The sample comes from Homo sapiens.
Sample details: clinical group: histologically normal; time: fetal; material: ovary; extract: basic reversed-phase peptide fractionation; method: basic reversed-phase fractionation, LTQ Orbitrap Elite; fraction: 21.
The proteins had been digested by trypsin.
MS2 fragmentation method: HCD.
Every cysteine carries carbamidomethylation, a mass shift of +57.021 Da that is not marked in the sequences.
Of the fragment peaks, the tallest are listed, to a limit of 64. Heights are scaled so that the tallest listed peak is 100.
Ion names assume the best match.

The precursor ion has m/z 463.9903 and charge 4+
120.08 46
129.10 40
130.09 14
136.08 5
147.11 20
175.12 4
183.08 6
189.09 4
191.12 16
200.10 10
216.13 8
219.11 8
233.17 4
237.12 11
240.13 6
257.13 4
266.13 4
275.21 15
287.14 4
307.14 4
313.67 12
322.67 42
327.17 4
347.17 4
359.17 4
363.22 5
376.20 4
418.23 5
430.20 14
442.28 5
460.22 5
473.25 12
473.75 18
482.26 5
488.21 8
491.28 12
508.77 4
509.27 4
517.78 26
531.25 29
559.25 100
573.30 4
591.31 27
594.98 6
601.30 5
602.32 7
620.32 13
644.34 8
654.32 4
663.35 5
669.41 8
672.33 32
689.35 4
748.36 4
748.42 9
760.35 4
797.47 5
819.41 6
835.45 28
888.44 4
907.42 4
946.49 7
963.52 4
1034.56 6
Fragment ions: 559.25 -> b5; 120.08 -> F immonium; 129.10 -> y1-H2O; 672.33 -> b6; 531.25 -> a5; 835.45 -> y7; 591.31 -> y10^2; 517.78 -> y9^2; 147.11 -> y1; 473.75 -> y8-NH3^2; 191.12 -> internal-FA-CO; 275.21 -> y2; 430.20 -> b4; 130.09 -> y1-NH3; 620.32 -> y5; 473.25 -> y8-H2O^2; 491.28 -> y4; 200.10 -> internal-AQ; 748.42 -> y6; 644.34 -> a6; 219.11 -> internal-FA; 216.13 -> internal-SK; 488.21 -> internal-SRDE; 602.32 -> y5-H2O; 946.49 -> y8-NH3; 819.41 -> b7; 418.23 -> y7^2; 482.26 -> y8^2; 347.17 -> internal-FAQ; 654.32 -> b6-H2O; 509.27 -> y9-H2O^2 13C; 508.77 -> y9-H2O^2; 963.52 -> y8; 287.14 -> internal-AQS; 359.17 -> internal-SRD
Plausible peptides: {"ASRDEIFAQSKESEKK": "99%"}
Molecular formula: C78H129N23O29 | Calculated mass: 1851.9327 Da | Error: -0.3 ppm | Share of listed intensity explained: 75% | Bond coverage: 11 of 15 | From protein: Myosin-10 (MYH10, P35580) | Position in protein: 1666-1681